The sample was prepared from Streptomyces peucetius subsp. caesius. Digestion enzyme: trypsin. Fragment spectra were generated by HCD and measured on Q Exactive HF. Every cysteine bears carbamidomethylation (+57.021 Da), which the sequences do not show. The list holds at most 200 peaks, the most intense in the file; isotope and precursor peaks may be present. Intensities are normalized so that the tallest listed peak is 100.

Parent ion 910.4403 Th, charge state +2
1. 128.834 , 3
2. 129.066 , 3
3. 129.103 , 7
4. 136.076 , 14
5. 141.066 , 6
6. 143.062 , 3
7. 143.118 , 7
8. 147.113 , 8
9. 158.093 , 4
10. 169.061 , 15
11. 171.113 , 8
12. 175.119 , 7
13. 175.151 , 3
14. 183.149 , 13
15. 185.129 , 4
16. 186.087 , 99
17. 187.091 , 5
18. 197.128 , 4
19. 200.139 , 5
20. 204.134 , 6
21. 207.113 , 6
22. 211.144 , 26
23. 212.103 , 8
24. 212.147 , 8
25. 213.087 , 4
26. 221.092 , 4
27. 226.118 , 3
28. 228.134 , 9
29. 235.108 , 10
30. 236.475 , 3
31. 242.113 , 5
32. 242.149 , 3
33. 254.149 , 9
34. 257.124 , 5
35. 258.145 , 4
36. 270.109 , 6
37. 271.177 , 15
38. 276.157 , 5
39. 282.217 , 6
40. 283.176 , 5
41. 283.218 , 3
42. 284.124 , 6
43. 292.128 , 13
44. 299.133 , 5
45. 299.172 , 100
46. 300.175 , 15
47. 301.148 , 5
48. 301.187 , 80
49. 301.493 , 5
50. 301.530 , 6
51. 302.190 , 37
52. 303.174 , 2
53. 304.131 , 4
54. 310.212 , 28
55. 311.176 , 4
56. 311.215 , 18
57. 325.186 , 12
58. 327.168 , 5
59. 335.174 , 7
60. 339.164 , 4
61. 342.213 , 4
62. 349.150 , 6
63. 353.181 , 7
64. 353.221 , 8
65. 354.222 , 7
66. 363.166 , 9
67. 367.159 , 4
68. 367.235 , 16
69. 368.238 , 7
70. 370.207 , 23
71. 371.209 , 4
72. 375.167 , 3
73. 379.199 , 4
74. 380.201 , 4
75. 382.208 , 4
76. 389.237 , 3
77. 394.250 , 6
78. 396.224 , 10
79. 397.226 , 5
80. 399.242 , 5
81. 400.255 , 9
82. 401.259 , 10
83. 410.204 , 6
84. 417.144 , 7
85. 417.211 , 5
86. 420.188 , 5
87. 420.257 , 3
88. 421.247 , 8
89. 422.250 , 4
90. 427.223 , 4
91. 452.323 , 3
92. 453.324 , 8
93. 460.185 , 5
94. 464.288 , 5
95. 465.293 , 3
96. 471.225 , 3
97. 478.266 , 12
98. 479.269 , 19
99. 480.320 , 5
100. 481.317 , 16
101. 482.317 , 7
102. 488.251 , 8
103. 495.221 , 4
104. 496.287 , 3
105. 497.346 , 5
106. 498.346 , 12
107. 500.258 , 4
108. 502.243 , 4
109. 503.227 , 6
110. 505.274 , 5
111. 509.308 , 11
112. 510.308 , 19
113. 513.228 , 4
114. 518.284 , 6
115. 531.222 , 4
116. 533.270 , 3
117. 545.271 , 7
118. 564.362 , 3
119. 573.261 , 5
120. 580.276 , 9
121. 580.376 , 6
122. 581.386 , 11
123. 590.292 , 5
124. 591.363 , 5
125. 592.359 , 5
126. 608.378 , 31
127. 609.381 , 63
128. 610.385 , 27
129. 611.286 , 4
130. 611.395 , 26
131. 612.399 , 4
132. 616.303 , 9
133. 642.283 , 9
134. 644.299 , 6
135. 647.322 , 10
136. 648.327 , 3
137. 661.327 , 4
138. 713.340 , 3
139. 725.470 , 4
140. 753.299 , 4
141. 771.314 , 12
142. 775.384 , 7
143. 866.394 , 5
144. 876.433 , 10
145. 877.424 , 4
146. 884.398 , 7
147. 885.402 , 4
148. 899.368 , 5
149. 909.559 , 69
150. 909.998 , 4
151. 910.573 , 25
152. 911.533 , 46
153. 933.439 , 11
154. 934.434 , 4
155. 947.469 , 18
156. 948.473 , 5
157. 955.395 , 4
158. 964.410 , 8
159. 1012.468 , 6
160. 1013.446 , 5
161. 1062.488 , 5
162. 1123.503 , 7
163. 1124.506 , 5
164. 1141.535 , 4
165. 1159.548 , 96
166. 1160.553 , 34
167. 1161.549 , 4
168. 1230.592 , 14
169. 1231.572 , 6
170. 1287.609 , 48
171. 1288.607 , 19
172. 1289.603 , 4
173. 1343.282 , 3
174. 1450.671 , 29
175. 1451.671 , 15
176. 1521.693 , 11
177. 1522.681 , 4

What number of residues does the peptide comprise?
Residues: 17.

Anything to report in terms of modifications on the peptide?
Modifications to report: none.

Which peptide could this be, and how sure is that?
ANIAYGAPDATQEEIEK - 0.99

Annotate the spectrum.
GA internal = 129.066, y(1)-H2O = 129.103, imm(Y) = 136.076, y(1) = 147.113, a(2) = 158.093, b(2)-NH3 = 169.061, IA internal = 185.129, b(2) = 186.087, b(2) 13C = 187.091, NI-CO internal = 200.139, AY-CO internal = 207.113, PD internal = 213.087, YG internal = 221.092, GAP internal = 226.118, NI internal = 228.134, AY internal = 235.108, y(2)-H2O = 258.145, a(3) = 271.177, y(2) = 276.157, APD internal = 284.124, AYG internal = 292.128, b(3) = 299.172, b(3) 13C = 300.175, ATQ internal = 301.148, a(4) = 342.213, b(4)-NH3 = 353.181, AYGA internal = 363.166, b(4) = 370.207, b(4) 13C = 371.209, y(3) = 389.237, a(5) = 505.274, PDATQ internal = 513.228, y(4) = 518.284, b(5) = 533.270, b(6)-NH3 = 573.261, y(10)²⁺ = 580.276, b(6) = 590.292, y(12)²⁺ = 644.299, y(5) = 647.322, y(5) 13C = 648.327, b(7) = 661.327, y(6) = 775.384, y(16)-NH3²⁺ = 866.394, y(7) = 876.433, y(8) = 947.469, y(8) 13C = 948.473, y(9) = 1062.488, y(10)-H2O = 1141.535, y(10) = 1159.548, y(10) 13C = 1160.553, y(10) 13C2 = 1161.549, y(11) = 1230.592, y(12) = 1287.609, y(12) 13C = 1288.607, y(12) 13C2 = 1289.603, y(13) = 1450.671, y(13) 13C = 1451.671, y(14) = 1521.693

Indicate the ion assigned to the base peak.
That peak, m/z 299.172, is b(3): the first 3 residues (ANI), charge 1+.

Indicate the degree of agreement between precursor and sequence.
Taking 910.4391 as the calculated m/z, the error equals +1.4 ppm.

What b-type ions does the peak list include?
b2, b3, b4, b5, b6 and b7.